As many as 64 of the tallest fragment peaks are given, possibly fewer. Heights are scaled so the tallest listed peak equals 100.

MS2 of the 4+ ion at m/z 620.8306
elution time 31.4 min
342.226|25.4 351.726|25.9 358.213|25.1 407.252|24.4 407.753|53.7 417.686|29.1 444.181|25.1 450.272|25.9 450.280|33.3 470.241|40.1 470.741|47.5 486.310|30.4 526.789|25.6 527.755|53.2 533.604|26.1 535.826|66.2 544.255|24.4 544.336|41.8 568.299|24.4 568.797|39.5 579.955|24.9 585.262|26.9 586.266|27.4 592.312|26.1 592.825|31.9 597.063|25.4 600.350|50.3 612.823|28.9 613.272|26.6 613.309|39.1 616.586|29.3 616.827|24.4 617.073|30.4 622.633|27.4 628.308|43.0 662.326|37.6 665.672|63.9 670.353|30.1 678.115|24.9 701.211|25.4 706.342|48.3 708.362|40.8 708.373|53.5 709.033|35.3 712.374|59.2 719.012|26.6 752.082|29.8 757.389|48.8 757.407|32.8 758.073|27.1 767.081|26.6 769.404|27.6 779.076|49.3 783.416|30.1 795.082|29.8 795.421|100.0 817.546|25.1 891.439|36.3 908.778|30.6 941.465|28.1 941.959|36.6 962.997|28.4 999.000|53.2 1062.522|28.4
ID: PLFKLTGQGKQIDDAMRSFAEK
Reliability: fairly high, 90%
Formula: C110H178N30O33S
Mass error: +1.6 ppm
Intensity explained: 25%
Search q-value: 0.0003
Protein match: AMP deaminase 1 (Ampd1, Q3V1D3)
Residues: 2-23
Taxon: Mus musculus
Peak labels: [(358.213, "b3"), (470.241, "y8++"), (470.741, "y8++ 13C"), (486.310, "b4"), (527.755, "y9++"), (535.826, "b10++"), (568.299, "y20++++"), (585.262, "y10++"), (665.672, "y18+++"), (708.373, "y19+++"), (757.389, "y20+++"), (795.082, "y21+++"), (941.465, "y17++"), (941.959, "y17++ 13C")]

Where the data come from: Organism: Mus musculus. The analysis was done without digesting the sample with a protease. The experiment used timsTOF HT as its mass spectrometer.